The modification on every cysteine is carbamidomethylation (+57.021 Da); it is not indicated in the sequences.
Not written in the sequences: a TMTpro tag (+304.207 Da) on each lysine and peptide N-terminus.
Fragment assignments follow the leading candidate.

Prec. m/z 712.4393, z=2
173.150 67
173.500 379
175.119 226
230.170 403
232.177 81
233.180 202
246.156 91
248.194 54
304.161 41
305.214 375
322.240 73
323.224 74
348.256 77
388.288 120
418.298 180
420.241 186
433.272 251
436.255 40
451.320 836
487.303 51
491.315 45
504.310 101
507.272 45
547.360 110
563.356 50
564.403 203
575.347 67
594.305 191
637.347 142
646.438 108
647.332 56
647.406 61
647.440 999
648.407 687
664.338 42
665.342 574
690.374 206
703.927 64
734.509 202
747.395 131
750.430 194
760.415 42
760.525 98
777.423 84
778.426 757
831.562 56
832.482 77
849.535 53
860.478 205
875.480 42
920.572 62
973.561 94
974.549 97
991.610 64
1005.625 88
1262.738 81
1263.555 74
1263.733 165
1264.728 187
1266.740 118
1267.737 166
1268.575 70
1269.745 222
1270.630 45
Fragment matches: 451.320: y1, 305.214: whole tag, 433.272: b1, 690.374: b4, 860.478: b6, 564.403: y2, 734.509: y4, 747.395: b5, 504.310: b2, 973.561: b7, 832.482: a6, 575.347: b3, 703.927: precursor-NH3^2+, 991.610: y7, 920.572: y6, 849.535: y5, 487.303: y7-H2O^2+
Best candidate: QAADGIIK, probability 0.99
Theoretical neutral mass: 1422.8692 Da
Mass error: -3.6 ppm
Explained intensity: 28%
Cleavages seen: 7 of 7
Protein: Intraflagellar transport 74 homolog (Chlamydomonas) (Ift74, F7FIM8)
Protein positions: 213-220
Species: Rattus norvegicus
Neutral mass: 1422.864 Da
Probably mixed in: DSSALPVK/2 at m/z 712.93, with 507.272: b2, 594.305: b3, 647.440: y3, 665.342: b4, 760.525: y4, 778.426: b5, 831.562: y5, 875.480: b6, 974.549: b7, 1005.625: y7

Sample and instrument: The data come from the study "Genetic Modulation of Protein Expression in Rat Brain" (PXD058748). The analysed material came from Rattus norvegicus. Sample conditions: material: whole brain. Digestion enzyme: trypsin. Acquired on Orbitrap Fusion with HCD.